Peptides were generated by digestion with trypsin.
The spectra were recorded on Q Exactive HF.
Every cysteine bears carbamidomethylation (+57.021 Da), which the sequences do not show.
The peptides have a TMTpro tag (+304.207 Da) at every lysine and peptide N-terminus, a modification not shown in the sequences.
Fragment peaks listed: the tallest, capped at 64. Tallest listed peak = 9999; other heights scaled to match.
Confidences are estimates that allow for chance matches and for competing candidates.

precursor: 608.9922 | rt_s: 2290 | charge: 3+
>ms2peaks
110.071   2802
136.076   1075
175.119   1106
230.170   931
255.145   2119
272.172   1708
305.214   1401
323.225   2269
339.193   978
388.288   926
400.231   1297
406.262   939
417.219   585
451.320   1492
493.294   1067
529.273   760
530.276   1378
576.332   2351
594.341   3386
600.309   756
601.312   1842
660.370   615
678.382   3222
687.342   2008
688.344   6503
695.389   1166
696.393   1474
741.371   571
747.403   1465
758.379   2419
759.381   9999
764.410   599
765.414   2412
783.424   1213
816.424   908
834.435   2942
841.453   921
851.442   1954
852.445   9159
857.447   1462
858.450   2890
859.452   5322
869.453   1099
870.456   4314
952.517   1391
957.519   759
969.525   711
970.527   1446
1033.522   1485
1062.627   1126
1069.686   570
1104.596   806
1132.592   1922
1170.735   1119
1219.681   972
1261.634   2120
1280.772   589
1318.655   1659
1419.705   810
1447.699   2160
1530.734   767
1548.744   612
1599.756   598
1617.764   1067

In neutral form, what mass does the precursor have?
(m/z − 1.00728) × 3 = 1823.955 Da.

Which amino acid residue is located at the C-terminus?
Arginine (R).

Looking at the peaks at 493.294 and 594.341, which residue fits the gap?
Difference 101.047, in line with threonine (T) (residue mass 101.048).

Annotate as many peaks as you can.
ion	m/z
y1	175.119
y2-NH3	255.145
y2	272.172
cleaved tag	305.214
y3	400.231
b1	406.262
b2	493.294
y4	529.273
b3-H2O	576.332
b3	594.341
y5	600.309
y6	687.342
b4	695.389
y7	758.379
b5-H2O	764.410
a6	841.453
b6-H2O	851.442
y8	857.447
b6	869.453
y14	1419.705

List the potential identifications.
TSTTSSVVASAEQPR 99%